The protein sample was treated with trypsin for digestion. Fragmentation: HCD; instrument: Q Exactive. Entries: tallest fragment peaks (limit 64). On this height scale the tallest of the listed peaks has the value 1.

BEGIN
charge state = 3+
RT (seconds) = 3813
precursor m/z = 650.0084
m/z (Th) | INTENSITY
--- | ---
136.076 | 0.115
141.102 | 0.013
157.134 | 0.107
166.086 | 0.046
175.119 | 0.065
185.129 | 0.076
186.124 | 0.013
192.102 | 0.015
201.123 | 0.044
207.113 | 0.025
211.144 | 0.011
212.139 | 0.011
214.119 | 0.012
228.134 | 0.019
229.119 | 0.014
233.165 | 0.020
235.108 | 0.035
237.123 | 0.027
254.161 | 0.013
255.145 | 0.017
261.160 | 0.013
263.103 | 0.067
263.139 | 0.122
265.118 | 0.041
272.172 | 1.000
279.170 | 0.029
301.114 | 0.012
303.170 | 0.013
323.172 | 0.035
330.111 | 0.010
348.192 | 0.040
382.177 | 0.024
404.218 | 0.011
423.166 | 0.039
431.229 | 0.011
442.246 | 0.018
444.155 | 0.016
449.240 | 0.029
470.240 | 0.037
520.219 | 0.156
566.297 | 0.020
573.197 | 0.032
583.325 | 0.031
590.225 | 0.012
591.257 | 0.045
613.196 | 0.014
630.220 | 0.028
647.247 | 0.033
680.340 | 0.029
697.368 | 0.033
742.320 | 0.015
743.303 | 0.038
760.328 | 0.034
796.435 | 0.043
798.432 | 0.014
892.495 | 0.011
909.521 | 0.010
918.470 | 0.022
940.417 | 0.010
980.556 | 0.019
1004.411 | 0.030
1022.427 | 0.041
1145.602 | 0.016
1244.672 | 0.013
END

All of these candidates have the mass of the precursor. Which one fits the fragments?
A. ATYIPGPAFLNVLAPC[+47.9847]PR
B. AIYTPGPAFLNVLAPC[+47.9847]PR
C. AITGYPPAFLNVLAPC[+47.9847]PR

Best fit: B

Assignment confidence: 90%
Matched peaks:
imm(Y)	136.08
a2	157.13
y1	175.12
b2	185.13
internal NV-CO	186.12
internal NV	214.12
internal LN	228.13
internal FL-CO	233.17
internal YT-CO	237.12
y2-H2O	254.16
y2-NH3	255.15
internal FL	261.16
internal YT	265.12
y2	272.17
internal PGPA	323.17
b3	348.19
y3	423.17
b4-H2O	431.23
b4	449.24
internal PGPAF	470.24
y4	520.22
internal PGPAFL	583.33
y5	591.26
b9	918.47
b11	1145.60
b12	1244.67